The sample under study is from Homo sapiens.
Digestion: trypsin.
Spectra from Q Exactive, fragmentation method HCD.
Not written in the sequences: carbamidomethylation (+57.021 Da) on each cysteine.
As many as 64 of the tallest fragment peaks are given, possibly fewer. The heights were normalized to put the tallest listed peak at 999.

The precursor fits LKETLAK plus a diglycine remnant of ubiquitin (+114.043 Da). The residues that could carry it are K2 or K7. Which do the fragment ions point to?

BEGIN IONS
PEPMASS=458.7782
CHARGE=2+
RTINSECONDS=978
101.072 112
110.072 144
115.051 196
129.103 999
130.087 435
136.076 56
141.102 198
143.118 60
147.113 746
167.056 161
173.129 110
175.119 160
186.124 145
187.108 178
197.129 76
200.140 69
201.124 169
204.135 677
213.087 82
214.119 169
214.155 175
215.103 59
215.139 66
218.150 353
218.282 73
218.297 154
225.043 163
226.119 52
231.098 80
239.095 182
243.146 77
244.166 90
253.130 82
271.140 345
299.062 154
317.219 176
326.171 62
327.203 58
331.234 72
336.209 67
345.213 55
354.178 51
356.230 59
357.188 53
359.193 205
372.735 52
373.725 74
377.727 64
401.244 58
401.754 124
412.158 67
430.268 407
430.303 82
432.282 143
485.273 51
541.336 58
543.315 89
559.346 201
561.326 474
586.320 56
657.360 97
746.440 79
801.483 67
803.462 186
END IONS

The ion evidence from y1 at 147.113, y2 at 218.150 and y5 at 561.326 matches a modified K2 and not a modification on K7. Result: site K2, LK[GG]ETLAK.

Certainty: 99%
Matched peaks: {"129.103": "y1-H2O", "147.113": "y1", "561.326": "y5", "130.087": "y1-NH3", "218.150": "y2", "803.462": "y6", "201.124": "y2-NH3", "432.282": "y4", "543.315": "y5-H2O", "331.234": "y3", "200.140": "y2-H2O", "356.230": "b2", "586.320": "b4", "485.273": "b3"}